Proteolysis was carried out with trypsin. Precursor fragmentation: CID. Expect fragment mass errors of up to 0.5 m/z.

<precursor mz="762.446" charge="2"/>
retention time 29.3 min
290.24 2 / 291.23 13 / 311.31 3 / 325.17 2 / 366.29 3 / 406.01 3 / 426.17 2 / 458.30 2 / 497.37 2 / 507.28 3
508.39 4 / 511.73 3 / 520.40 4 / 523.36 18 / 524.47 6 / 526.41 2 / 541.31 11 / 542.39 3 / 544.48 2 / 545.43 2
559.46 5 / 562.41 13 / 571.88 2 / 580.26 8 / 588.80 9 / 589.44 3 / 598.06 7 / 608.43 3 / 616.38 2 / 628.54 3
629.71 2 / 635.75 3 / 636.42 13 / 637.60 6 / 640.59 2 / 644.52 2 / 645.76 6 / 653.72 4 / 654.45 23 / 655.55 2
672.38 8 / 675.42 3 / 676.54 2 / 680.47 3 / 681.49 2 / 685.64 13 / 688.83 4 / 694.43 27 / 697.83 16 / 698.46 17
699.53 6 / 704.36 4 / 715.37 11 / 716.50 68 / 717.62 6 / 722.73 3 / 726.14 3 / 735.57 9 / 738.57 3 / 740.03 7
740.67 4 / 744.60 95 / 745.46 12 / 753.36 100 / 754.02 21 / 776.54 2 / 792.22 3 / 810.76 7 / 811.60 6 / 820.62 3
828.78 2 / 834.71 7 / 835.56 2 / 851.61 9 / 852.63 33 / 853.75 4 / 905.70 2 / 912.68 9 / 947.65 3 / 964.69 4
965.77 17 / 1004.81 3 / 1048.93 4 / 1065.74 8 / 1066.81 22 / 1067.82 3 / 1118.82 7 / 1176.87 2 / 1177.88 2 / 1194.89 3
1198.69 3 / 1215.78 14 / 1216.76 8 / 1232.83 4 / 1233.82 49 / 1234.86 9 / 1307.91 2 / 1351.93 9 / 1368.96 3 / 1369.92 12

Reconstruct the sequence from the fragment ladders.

The precursor sits at m/z 762.446 with charge 2+, so the neutral mass is 1522.877 Da.

y series (read from the C-terminus; start 19.018, water plus a proton):
y? 291.23: +272.21 = unidentified residues
y? 520.40: +229.17 = maybe D + N, or K/Q + T; order not shown
y? 716.50: +196.10 = maybe P + V; order not shown
y? 852.63: +136.13 = unidentified residues
y? 965.77: +113.14 = L/I
y? 1066.81: +101.04 = T
y? 1194.89: +128.08 = K/Q
y? 1307.91: +113.02 = L/I
The gap from the last y ion to the whole peptide (MH+) is 215.97, which corresponds to maybe D + T, or E + S; order not shown

b series from the N-terminal end, starting value H+ (1.007):
b? 458.30: +457.29 = unidentified residues
b? 559.46: +101.16 = T
b? 672.38: +112.92 = L/I
b? 905.70: +233.32 = unidentified residues
b? 1004.81: +99.11 = V
b? 1118.82: +114.01 = N
b? 1233.82: +115.00 = D
b? 1369.92: +136.10 = unidentified residues
From the final b ion to the full peptide (MH+, water subtracted): 135.95 = unidentified residues

b 905.70 plus y 716.50 differs from the neutral mass plus two protons by 97.31 = P

The steps fix [215.97 Da]L(K/Q)TL[136.13 Da]PVND[136.10 Da][135.95 Da], where a mass stands for residues that they leave open. Leu and Ile weigh the same, so both are written L.

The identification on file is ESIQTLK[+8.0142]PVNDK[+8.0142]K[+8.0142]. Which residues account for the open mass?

The gap of 215.97 is ES, calculated 216.075.
The gap of 136.13 is K[+8.0142], calculated 136.109.
The gap of 136.10 is K[+8.0142], calculated 136.109.
The gap of 135.95 is K[+8.0142], calculated 136.109.
Total: 1522.878 Da calculated, 1522.877 Da from the precursor.

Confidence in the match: 99%
Peak annotations:
- 291.23: y2
- 458.30: b4
- 520.40: y4
- 541.31: b5-18
- 559.46: b5
- 644.52: a6
- 654.45: b6-18
- 672.38: b6
- 685.64: b12^2
- 716.50: y6
- 717.62: y6 isotope
- 753.36: prec-18^2
- 834.71: y7-18
- 852.63: y7
- 853.75: y7 isotope
- 905.70: b8
- 947.65: y8-18
- 965.77: y8
- 1004.81: b9
- 1066.81: y9
- 1067.82: y9 isotope
- 1118.82: b10
- 1176.87: y10-18
- 1194.89: y10
- 1215.78: b11-18
- 1233.82: b11
- 1234.86: b11 isotope
- 1307.91: y11
- 1351.93: b12-18
- 1369.92: b12